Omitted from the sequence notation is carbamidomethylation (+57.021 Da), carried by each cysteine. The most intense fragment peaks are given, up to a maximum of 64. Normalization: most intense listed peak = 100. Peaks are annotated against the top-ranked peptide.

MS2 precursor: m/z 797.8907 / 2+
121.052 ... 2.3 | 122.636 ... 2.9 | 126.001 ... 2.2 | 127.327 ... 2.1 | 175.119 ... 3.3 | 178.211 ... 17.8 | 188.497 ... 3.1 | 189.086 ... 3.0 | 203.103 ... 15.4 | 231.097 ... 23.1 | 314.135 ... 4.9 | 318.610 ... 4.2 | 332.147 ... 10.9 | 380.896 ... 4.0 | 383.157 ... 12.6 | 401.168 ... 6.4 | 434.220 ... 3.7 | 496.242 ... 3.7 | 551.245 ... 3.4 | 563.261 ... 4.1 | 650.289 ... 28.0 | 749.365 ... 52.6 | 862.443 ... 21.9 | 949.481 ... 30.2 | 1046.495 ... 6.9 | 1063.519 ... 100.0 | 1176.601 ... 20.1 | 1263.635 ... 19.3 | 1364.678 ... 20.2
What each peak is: y9 1063.519 | y6 749.365 | y8 949.481 | y5 650.289 | b2 231.097 | y7 862.443 | y12 1364.678 | y10 1176.601 | y11 1263.635 | a2 203.103 | b3 332.147 | y9-NH3 1046.495 | b4-H2O 401.168 | b3-H2O 314.135 | y4 563.261 | y3 434.220 | y1 175.119 | internal TS 189.086
Interpretation: TETSINSIVSEMQR
Probability correct: 99%
Modifications: none
Monoisotopic mass: 1593.7668 Da
Precursor neutral mass: 1593.767 Da

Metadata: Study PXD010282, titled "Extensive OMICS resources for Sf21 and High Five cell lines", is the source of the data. Species listed for the study: Spodoptera frugiperda and Trichoplusia ni. Experimental condition: strain: High Five; material: cells; extract: tryptic peptides, high pH reversed-phase prefractionated; method: MaxQuant Andromeda peak list, HCD FTMS. The peptides come from proteins digested with trypsin. The peak lists were processed by MaxQuant, which moves fragments of known charge to their 1+ m/z.